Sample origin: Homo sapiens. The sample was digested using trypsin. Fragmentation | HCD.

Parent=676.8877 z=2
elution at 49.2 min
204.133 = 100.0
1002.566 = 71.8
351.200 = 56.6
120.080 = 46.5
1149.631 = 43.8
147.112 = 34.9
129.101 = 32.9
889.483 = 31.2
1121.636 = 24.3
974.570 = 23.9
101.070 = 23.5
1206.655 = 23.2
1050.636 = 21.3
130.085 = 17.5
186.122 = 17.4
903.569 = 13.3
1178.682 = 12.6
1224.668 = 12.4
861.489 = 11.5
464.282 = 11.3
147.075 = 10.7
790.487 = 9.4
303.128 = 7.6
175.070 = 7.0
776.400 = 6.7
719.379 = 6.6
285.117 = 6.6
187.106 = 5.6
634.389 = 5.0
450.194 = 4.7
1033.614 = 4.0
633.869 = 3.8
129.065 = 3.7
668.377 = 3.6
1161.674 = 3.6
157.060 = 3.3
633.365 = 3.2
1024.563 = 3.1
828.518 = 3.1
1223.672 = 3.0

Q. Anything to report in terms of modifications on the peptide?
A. No reportable modification.

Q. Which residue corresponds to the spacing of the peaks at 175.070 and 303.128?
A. A gap of 128.058 fits glutamine (Q), residue mass 128.059.

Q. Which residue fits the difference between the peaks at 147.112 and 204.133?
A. They sit 57.021 apart, and that matches glycine (G) (residue mass 57.021).

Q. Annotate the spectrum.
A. y1 +K = 147.11, y2 +G = 204.13, y3 +F = 351.20, y4 +L = 464.28, y6 +GL = 634.39, y7 +R = 790.49, y8 +L = 903.57, y9 +F = 1050.64, y11++ +SQ = 633.37, b2 +SS = 175.07, b3 +Q = 303.13, b4 +F = 450.19, b6 +LR = 719.38, b7 +G = 776.40, b8 +L = 889.48, b9 +L = 1002.57, b10 +F = 1149.63, b11 +G = 1206.66, y1-H2O = 129.10, y1-NH3 = 130.09, y2-H2O = 186.12, y2-NH3 = 187.11, y9-NH3 = 1033.61, y10-NH3 = 1161.67, b2-H2O = 157.06, b3-H2O = 285.12, a2 = 147.08, a8 = 861.49, a9 = 974.57, a10 = 1121.64, imm. Q = 101.07, imm. F = 120.08, y11++ isotope = 633.87

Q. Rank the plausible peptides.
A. SSQFLRGLLFGK
Certainty: very strong, 99%

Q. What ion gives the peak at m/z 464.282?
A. m/z 464.282, ion y4, the last 4 residues (LFGK), charge 1+.

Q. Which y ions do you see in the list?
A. y1, y2, y3, y4, y6, y7, y8, y9 and y11.

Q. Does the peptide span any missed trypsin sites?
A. Missed cleavages: 1; C-terminal to R6.